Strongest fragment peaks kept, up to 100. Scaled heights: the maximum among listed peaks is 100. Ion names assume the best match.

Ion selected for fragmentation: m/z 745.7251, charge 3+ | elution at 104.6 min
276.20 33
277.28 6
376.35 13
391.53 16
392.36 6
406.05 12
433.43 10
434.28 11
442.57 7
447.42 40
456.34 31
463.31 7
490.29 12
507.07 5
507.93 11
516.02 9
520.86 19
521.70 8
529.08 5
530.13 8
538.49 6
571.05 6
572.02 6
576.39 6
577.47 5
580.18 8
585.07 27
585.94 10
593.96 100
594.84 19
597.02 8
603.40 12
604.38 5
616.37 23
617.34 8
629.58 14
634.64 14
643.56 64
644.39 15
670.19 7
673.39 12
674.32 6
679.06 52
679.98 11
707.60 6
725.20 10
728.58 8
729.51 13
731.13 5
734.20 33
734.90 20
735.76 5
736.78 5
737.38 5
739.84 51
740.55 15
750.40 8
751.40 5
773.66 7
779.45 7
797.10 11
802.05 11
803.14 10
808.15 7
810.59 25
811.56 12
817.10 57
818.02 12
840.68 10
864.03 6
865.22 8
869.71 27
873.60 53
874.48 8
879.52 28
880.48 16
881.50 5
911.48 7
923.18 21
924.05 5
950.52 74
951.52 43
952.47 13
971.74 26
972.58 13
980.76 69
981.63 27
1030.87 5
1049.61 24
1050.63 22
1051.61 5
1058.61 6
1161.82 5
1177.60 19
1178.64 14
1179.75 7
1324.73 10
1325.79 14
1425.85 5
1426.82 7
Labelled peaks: y_2 +TR (276.20) | y_4 +VD (490.29) | y_5 +I (603.40) | y_6 +F (750.40) | y_7 +E (879.52) | y_8 +A (950.52) | y_9 +V (1049.61) | y_10 +Q (1177.60) | y_11 +F (1324.73) | y_12 +T (1425.85) | b_4 (616.37) | b_5 +G (673.39) | b_6++ +H (406.05) | b_7 +T (911.48) | b_7++ (456.34) | b_8 +F (1058.61) | b_9++ +Q (593.96) | b_10++ +V (643.56) | b_11++ +A (679.06) | b_13++ +EF (817.10) | b_14++ +I (873.60) | b_15++ +V (923.18) | b_16++ +D (980.76) | b_9-H2O++ (585.07) | b_16-H2O++ (971.74) | y_14++ or b_6 (810.59) | parent-H2O+++ (739.84) | y_5 iso1 (604.38) | b_4 iso1 (617.34) | b_5 iso1 (674.32) | y_6 iso1 (751.40) | y_7 iso1 (880.48) | y_8 iso1 (951.52) | y_10 iso1 (1178.64)
Hits: {"(+229.16)-GLSEGHTFQVAEFIVDTR": "high, 99%"}
PTMs: a TMT 6/10/11-plex tag on the N-terminus; Monoisotopic mass: 2234.1534 Da; Mass error: +0.0 ppm; Matched intensity: 58%; Bonds covered: 13 of 17; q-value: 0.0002; Precursor neutral mass: 2234.153 Da; Order taken from the database: G1-E4, T17-R18

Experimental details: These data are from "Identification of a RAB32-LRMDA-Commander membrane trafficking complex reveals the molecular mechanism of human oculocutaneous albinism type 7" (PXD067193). This sample is of Homo sapiens origin. Proteins were subjected to digestion with trypsin. Spectra were acquired by CID fragmentation. Fragment m/z values are accurate only to about 0.5.